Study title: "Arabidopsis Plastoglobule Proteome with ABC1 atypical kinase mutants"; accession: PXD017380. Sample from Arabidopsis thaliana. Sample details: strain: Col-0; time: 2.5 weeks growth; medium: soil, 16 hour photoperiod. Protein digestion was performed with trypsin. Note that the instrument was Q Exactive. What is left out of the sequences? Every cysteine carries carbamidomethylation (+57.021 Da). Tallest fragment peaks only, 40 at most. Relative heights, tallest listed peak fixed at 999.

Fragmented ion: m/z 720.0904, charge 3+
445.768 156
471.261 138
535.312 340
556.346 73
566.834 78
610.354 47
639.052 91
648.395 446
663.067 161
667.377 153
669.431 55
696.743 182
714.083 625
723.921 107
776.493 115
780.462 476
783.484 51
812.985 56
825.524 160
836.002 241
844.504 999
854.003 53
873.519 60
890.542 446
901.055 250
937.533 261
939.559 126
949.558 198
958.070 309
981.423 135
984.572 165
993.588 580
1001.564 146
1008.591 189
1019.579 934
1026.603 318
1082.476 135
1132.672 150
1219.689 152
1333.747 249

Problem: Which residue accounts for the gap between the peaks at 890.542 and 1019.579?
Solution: Measured gap 129.037 versus residue mass 129.043: a match to glutamate (E).

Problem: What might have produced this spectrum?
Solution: {"ATANIKLLNSIENKITLSSK": 0.99}

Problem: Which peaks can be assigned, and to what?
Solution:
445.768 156 y8++
471.261 138 b5+
535.312 340 y5+
556.346 73 unassigned
566.834 78 y10++
610.354 47 y11++
639.052 91 y17+++
648.395 446 y6+
663.067 161 unassigned
667.377 153 y12++
669.431 55 unassigned
696.743 182 unassigned
714.083 625 prec-H2O+++
723.921 107 y13++
776.493 115 y7+
780.462 476 y14++
783.484 51 unassigned
812.985 56 unassigned
825.524 160 b8+
836.002 241 y15-NH3++
844.504 999 y15++
854.003 53 b16-H2O++
873.519 60 y8-NH3+
890.542 446 y8+
901.055 250 y16++
937.533 261 unassigned
939.559 126 b9+
949.558 198 y17-NH3++
958.070 309 y17++
981.423 135 unassigned
984.572 165 y18-H2O++
993.588 580 y18++
1001.564 146 y9-H2O+
1008.591 189 b10-H2O+
1019.579 934 y9+
1026.603 318 b10+
1082.476 135 unassigned
1132.672 150 y10+
1219.689 152 y11+
1333.747 249 y12+